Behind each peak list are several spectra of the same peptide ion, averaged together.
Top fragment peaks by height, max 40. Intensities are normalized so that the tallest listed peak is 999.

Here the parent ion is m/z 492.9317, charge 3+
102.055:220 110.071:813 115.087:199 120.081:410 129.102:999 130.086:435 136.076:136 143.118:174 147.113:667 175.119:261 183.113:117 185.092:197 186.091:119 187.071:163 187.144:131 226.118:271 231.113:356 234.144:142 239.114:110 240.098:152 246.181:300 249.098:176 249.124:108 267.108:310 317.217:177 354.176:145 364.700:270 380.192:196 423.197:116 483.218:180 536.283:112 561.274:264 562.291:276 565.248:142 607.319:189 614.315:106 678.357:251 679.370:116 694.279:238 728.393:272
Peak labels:
  129.102 a2
  110.071 Imm-H
  147.113 y1
  130.086 y1-NH3
  267.108 EH internal
  246.181 y2
  728.393 y6
  226.118 PQ internal
  364.700 y6^2+
  678.357 b7
  102.055 Imm-E
  380.192 EHL internal
  607.319 b6
  483.218 PQQE internal
  249.098 EH-H2O internal
  354.176 PQQ internal
  679.370 b7 iso1
  423.197 b4
  536.283 b5
  239.114 EH-CO internal
  614.315 y5-NH3
Possible sequences:
#1 GVEHLAAAPQQEVK: 0.99
PTMs: none
Molecular formula: C64H105N19O21
Calculated mass: 1475.7732 Da
Bond coverage: 7 of 13
Order not fixed by the main ion series: G1-H4, P9-E12

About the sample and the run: Origin (species): Escherichia coli. The fragmentation method was HCD.